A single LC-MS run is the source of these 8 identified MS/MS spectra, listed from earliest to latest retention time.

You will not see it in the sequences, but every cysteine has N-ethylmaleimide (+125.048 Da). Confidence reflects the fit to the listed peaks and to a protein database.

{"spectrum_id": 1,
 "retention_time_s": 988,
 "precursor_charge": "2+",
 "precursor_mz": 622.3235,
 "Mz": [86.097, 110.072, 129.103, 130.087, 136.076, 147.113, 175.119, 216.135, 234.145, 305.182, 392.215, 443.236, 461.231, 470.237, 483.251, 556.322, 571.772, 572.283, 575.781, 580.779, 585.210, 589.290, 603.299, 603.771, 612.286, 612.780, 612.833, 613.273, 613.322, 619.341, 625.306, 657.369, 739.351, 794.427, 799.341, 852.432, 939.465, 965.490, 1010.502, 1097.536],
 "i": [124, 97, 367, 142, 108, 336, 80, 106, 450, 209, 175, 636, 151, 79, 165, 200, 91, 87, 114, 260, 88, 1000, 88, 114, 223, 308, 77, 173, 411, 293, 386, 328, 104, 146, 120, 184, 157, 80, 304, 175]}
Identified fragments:
ion	m/z
immonium L/I	86.097
y1-H2O	129.103
y1-NH3	130.087
y1	147.113
y2-H2O	216.135
y2	234.145
y3	305.182
y4	392.215
b10-H2O++	461.231
b10++	470.237
precursor-H2O++	613.322
y7	619.341
b6	625.306
b8	739.351
b9	852.432
b10	939.465
b11	1010.502
b12	1097.536
Proposed peptide: RAQGPDGGLSASK
Probability correct: 0.99
Modified residues: none | Theoretical neutral mass: 1242.6317 Da | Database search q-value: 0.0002 | Protein match: Nicotinate phosphoribosyltransferase (Naprt, Q9VQX4) | Observed mass: 1242.632 Da | Order not shown by the fragments: R1-D6

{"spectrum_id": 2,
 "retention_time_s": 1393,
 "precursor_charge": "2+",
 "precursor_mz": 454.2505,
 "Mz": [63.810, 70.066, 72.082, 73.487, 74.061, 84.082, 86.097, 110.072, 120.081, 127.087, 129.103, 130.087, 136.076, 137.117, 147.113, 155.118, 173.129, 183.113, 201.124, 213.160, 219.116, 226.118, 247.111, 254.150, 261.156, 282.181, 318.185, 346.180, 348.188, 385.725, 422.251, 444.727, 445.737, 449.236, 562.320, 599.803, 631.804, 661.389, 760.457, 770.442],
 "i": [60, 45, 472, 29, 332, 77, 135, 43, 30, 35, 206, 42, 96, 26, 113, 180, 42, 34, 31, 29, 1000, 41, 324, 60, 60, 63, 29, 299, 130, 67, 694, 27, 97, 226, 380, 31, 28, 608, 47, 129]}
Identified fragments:
ion	m/z
immonium V	72.082
immonium T	74.061
immonium K-NH3	84.082
immonium L/I	86.097
y1-H2O	129.103
y1-NH3	130.087
y1	147.113
b2-CH4SO	183.113
int. VL	213.160
a2	219.116
b2	247.111
y2	261.156
b3-CH4SO	282.181
a3	318.185
b3	346.180
y3	348.188
precursor-CH4SO++	422.251
precursor-NH3++	445.737
y4	449.236
y5	562.320
y6	661.389
y7	760.457
Proposed peptide: M[Oxidation]VVLTSNK
Probability correct: 0.99
Modified residues: oxidation on M1 | Theoretical neutral mass: 906.4845 Da | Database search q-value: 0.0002 | Protein match: LD07162p (vig, Q9V426) | Observed mass: 906.486 Da | Order not shown by the fragments: none

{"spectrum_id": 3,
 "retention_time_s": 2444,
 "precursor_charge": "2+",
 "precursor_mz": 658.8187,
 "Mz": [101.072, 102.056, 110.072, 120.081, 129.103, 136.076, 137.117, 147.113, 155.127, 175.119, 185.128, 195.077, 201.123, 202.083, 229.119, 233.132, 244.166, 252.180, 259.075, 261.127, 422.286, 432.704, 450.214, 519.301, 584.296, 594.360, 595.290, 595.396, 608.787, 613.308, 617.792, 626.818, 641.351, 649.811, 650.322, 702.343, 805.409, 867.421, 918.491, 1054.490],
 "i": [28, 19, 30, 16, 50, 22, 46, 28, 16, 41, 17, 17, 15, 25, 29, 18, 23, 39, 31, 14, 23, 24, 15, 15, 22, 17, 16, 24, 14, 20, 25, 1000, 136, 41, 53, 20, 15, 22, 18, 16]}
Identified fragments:
ion	m/z
immonium Q	101.072
immonium E	102.056
y1	175.119
y6++	432.704
y3	450.214
precursor-CH4SO++	626.818
precursor-H2O++	649.811
b7	867.421
Proposed peptide: [Gln->pyro-Glu]-QVLEREEM[Oxidation]QR
Probability correct: 0.90
Modified residues: cyclisation to pyroglutamate on the N-terminus and oxidation on M8 | Theoretical neutral mass: 1315.6190 Da | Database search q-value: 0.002 | Protein match: Augmin complex subunit dgt3 (dgt3, Q9W2P0) | Observed mass: 1315.623 Da | Order not shown by the fragments: Q1-E4, R5-E7, M8-Q9

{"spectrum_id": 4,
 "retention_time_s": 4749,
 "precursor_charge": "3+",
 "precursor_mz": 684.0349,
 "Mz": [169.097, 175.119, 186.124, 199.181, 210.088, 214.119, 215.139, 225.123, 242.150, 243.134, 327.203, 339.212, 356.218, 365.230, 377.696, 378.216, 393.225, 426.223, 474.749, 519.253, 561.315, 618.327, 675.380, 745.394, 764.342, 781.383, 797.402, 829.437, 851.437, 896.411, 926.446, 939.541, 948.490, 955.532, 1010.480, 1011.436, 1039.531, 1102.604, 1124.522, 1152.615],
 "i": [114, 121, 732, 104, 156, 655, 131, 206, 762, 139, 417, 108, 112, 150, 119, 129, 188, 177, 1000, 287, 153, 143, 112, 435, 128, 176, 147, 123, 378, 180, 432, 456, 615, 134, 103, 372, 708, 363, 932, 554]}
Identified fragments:
ion	m/z
y1	175.119
a4	365.230
y6++	377.696
b8++	378.216
b4	393.225
y7++	426.223
y8++	474.749
b6	561.315
y13++	745.394
y15++	829.437
y7	851.437
b10	939.541
y8	948.490
b11	1102.604
Proposed peptide: ALAHPAPPLAYPPHDDVIR
Probability correct: 0.90
Modified residues: none | Theoretical neutral mass: 2049.0796 Da | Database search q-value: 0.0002 | Protein match: 2-hydroxyacyl-CoA lyase (Hacl, Q7K3B7) | Observed mass: 2049.083 Da | Order not shown by the fragments: A1-H4, P5-A6, L9-A10, H14-I18

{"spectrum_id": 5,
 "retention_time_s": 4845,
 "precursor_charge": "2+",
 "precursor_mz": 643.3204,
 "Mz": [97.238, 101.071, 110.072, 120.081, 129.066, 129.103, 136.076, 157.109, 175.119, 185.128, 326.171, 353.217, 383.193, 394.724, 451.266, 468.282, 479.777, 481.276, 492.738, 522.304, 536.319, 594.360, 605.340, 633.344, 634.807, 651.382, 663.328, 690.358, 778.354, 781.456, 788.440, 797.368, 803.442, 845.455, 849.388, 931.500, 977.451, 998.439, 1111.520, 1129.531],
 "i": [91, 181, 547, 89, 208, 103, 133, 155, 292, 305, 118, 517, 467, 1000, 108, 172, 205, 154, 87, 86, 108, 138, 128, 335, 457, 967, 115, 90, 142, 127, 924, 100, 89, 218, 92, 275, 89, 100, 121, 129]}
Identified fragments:
ion	m/z
immonium Y	136.076
y1-H2O	157.109
y1	175.119
y3	451.266
y4	522.304
precursor-NH3++	634.807
b7	998.439
b8	1111.520
y8	1129.531
Proposed peptide: RWEYEAYLR
Probability correct: 0.99
Modified residues: none | Theoretical neutral mass: 1284.6251 Da | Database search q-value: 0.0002 | Observed mass: 1284.626 Da | Order not shown by the fragments: W2-E5

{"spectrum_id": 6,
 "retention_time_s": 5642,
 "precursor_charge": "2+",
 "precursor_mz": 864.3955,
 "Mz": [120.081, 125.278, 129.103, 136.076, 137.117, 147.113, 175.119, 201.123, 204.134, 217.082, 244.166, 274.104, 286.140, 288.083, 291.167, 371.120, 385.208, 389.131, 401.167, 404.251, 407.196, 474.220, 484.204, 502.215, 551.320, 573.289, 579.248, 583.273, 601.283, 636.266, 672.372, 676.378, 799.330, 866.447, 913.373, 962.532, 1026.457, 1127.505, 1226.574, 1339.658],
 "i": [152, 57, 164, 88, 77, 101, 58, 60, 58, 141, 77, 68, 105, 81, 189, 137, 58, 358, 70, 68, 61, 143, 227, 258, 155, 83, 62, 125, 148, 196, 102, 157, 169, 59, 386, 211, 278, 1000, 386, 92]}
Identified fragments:
ion	m/z
y1-H2O	129.103
immonium Y	136.076
y1	147.113
int. VT	201.123
b2	217.082
b3	274.104
int. GDL	286.140
int. DGD	288.083
b4-H2O	371.120
int. GDLV	385.208
b4	389.131
int. DGDL	401.167
y3	407.196
a5	474.220
b5-H2O	484.204
b5	502.215
a6	573.289
y5	579.248
b6-H2O	583.273
b6	601.283
y6	636.266
y7	799.330
y8	913.373
y9	1026.457
y10	1127.505
y11	1226.574
y12	1339.658
Proposed peptide: TDGDLVTLNYGGDMEK
Probability correct: 0.99
Modified residues: none | Theoretical neutral mass: 1726.7720 Da | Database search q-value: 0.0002 | Observed mass: 1726.776 Da | Order not shown by the fragments: T1-D2, G12-D13, M14-E15

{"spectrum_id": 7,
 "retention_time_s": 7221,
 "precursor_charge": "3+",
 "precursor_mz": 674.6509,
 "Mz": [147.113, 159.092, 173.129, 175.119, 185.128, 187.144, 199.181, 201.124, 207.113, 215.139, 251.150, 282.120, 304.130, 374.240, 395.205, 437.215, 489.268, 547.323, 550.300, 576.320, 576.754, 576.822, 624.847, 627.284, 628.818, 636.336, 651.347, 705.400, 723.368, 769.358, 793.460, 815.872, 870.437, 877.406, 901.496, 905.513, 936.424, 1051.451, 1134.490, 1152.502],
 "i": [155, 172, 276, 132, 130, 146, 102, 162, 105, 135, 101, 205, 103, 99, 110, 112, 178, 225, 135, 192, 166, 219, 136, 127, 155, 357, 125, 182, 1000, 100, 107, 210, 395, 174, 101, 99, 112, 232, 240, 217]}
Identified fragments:
ion	m/z
y1	147.113
b2	185.128
int. LT-CO	187.144
int. LT	215.139
int. HL	251.150
y3	374.240
b4	437.215
y4	489.268
b5	550.300
b10++	576.754
y5	636.336
b6	651.347
y6	723.368
y7	870.437
b8	936.424
b9	1051.451
b10-H2O	1134.490
b10	1152.502
Proposed peptide: LADHLTGCDTFSFDNLK
Probability correct: 0.99
Modified residues: only the fixed ones | Theoretical neutral mass: 2020.9200 Da | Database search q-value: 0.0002 | Protein match: Probable ATP-dependent RNA helicase Dbp45A (Dbp45A, Q07886) | Observed mass: 2020.931 Da | Order not shown by the fragments: L1-A2, D3-H4, G7-C8, N15-L16

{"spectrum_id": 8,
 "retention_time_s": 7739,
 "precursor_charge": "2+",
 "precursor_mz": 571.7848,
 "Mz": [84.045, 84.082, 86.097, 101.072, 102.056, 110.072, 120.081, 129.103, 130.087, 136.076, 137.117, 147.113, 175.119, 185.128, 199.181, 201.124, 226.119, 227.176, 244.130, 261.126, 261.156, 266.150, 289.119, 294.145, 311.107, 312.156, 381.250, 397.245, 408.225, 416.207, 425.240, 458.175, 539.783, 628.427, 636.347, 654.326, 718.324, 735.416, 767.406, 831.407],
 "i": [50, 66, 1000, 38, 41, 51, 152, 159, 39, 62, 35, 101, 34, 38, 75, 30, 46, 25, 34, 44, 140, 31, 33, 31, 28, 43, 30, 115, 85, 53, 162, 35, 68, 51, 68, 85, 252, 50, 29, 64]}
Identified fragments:
ion	m/z
a1	84.045
immonium K-NH3	84.082
immonium L/I	86.097
immonium Q	101.072
immonium F	120.081
y1-H2O	129.103
y1-NH3	130.087
immonium Y	136.076
y1	147.113
int. LI-CO	199.181
int. SL	201.124
int. LI	227.176
y2-NH3	244.130
int. IM[Oxidation]	261.126
y2	261.156
b3-H2O	294.145
int. M[Oxidation]Y	311.107
b3	312.156
a4	397.245
y3	408.225
y6++	416.207
b4	425.240
int. M[Oxidation]YF	458.175
precursor-CH4SO++	539.783
y5-CH4SO	654.326
y5	718.324
y6-CH4SO	767.406
y6	831.407
Proposed peptide: [Gln->pyro-Glu]-QSLIM[Oxidation]YFNK
Probability correct: 0.99
Modified residues: cyclisation to pyroglutamate on the N-terminus and oxidation on M5 | Theoretical neutral mass: 1141.5478 Da | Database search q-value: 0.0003 | Observed mass: 1141.555 Da | Order not shown by the fragments: Q1-L3, M5-Y6

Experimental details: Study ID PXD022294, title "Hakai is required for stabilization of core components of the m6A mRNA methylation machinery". Taxon: Drosophila melanogaster. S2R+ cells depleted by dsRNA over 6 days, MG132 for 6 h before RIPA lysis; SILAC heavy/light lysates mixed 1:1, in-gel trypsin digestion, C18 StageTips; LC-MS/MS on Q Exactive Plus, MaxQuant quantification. Experimental condition: strain: S2R+; material: cells; silac mix: Hakai knockdown (heavy) vs lacZ control knockdown (light), forward. The peptides come from proteins digested with trypsin. The fragmentation method was HCD, and the measurements were made on Q Exactive Plus.